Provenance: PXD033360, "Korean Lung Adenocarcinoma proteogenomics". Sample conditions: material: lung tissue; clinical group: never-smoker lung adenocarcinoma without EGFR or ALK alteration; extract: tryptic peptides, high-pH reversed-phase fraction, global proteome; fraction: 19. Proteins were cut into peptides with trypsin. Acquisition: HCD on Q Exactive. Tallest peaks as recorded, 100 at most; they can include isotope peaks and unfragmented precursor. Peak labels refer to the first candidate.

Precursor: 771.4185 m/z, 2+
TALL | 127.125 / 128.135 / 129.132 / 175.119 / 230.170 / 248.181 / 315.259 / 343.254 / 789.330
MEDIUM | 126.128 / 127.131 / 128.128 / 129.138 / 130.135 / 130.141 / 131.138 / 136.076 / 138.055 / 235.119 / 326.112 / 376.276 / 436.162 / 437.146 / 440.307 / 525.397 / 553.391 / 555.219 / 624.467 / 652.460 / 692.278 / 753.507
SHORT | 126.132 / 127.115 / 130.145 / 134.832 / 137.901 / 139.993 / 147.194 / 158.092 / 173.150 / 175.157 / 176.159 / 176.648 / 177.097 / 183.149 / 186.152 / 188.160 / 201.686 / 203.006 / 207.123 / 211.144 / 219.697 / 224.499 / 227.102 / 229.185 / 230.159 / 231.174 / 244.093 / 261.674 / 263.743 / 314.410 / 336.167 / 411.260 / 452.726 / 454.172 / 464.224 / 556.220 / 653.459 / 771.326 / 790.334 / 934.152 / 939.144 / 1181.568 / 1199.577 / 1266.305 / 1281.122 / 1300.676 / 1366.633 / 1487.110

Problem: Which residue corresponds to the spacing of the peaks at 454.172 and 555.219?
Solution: The residue matching the gap of 101.047 is threonine (T), residue mass 101.048.

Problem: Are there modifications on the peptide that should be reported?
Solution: Yes, modified as follows: a TMT 6/10/11-plex tag on the N-terminus and trioxidation on C10.

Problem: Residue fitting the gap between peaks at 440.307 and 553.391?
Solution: The residue matching the gap of 113.084 is leucine or isoleucine (L/I), residue mass 113.084.

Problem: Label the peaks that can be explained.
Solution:
* 175.119 = y1
* 326.112 = y2
* 454.172 = y3
* 555.219 = y4
* 692.278 = y5
* 789.330 = y6
* 1199.577 = y10
* 343.254 = b1
* 440.307 = b2
* 553.391 = b3
* 652.460 = b4
* 753.507 = b5
* 158.092 = y1-17
* 436.162 = y3-18
* 437.146 = y3-17
* 1181.568 = y10-18
* 315.259 = a1
* 525.397 = a3
* 624.467 = a4
* 183.149 = internal PL-28
* 207.123 = internal PH-28
* 211.144 = internal PL
* 235.119 = internal PH
* 336.167 = internal TPH
* 411.260 = internal PLVT
* 464.224 = internal PHTQ
* 230.170 = whole tag
* 126.128 = reporter
* 126.132 = reporter
* 127.125 = reporter
* 127.131 = reporter
* 128.128 = reporter
* 128.135 = reporter
* 129.132 = reporter
* 129.138 = reporter
* 130.135 = reporter
* 130.141 = reporter
* 130.145 = reporter
* 131.138 = reporter
* 231.174 = whole tag iso1
* 556.220 = y4 iso1
* 653.459 = b4 iso1
* 790.334 = y6 iso1

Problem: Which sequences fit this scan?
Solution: {"(tmt)-LPLVTPHTQC(triox)R": "high"}

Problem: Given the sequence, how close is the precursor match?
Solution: The calculated m/z equals 771.4190; accordingly, the error equals -0.7 ppm.